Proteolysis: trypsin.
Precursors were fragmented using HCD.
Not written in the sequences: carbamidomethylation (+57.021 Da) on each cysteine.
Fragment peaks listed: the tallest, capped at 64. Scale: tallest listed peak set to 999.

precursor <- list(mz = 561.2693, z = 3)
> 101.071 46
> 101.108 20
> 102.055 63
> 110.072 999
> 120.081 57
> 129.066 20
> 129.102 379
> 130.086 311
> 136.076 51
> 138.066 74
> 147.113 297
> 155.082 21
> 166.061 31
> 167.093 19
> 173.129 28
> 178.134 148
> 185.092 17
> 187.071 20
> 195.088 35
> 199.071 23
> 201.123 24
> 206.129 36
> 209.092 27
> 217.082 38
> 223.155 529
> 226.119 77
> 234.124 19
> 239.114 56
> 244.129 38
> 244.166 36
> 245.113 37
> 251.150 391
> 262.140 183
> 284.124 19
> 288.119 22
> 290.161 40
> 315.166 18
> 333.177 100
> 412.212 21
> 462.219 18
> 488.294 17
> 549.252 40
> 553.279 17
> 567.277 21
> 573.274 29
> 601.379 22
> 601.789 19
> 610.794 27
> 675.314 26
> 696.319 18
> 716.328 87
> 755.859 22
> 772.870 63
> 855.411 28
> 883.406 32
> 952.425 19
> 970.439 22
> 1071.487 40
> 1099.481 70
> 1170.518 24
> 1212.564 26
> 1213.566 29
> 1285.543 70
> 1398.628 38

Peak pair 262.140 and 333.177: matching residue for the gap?
The observed gap, 71.037, agrees with the residue mass of alanine (A), 71.037.

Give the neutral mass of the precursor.
1680.786 Da = 3 × (m/z − 1.00728).

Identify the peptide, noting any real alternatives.
1) HLSSQNRYFSEADK | 99%

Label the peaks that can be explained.
y1 (147.11), y2 (262.14), y3 (333.18), y3++ (167.09), y4 (462.22), y5 (549.25), y6 (696.32), y12++ (716.33), y13++ (772.87), b2 (251.15), b7++ (412.21), b9++ (567.28), b10++ (610.79), b11++ (675.31), y1-H2O (129.10), y1-NH3 (130.09), y2-H2O (244.13), y2-NH3 (245.11), y3-H2O (315.17), b10-H2O++ (601.79), a2 (223.16), int(LS-CO) (173.13), int(AD) (187.07), int(SE-H2O) (199.07), int(LS) (201.12), int(SE) (217.08), int(SEA) (288.12), imm Q (101.07), imm K (101.11), imm E (102.06), imm H (110.07), imm F (120.08), imm Y (136.08)

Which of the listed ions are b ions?
b2, b7, b9, b10 and b11.